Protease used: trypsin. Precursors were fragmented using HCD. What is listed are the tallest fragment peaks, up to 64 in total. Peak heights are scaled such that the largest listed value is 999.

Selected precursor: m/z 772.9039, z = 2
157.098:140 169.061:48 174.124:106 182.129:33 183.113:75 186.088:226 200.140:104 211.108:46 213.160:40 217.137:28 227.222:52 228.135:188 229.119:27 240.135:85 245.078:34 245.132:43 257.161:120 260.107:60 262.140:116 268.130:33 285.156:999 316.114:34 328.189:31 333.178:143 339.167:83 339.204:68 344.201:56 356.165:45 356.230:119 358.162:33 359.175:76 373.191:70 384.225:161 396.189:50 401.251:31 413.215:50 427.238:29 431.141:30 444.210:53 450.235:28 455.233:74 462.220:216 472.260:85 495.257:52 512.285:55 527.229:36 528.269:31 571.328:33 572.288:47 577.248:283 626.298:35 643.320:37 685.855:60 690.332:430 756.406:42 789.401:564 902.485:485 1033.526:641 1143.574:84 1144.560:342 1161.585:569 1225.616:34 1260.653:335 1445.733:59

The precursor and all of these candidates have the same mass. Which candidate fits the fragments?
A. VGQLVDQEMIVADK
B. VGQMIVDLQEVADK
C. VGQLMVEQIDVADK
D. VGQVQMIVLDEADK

Answer D: VGQVQMIVLDEADK.

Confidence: very high
Fragment matches:
157.10  b(2)
186.09  internal-GQ
200.14  internal-QV-CO
213.16  internal-IV
217.14  internal-MI-CO
228.14  internal-QV
229.12  internal-LD
245.08  internal-DE
245.13  internal-MI
257.16  a(3)
260.11  internal-QM
262.14  y(2)
268.13  b(3)-NH3
285.16  b(3)
316.11  internal-DEA
328.19  internal-VLD
333.18  y(3)
344.20  internal-MIV
356.23  a(4)
358.16  internal-LDE
359.18  internal-VQM
373.19  internal-QMI
384.23  b(4)
413.22  internal-GQVQ
431.14  internal-DEAD
444.21  y(4)-H2O
462.22  y(4)
472.26  internal-VQMI
495.26  b(5)-NH3
512.29  b(5)
572.29  y(10)-H2O^2
577.25  y(5)
626.30  b(6)-NH3
643.32  b(6)
685.86  y(12)-H2O^2
690.33  y(6)
756.41  b(7)
789.40  y(7)
902.49  y(8)
1033.53  y(9)
1143.57  y(10)-H2O
1144.56  y(10)-NH3
1161.59  y(10)
1260.65  y(11)
1445.73  y(13)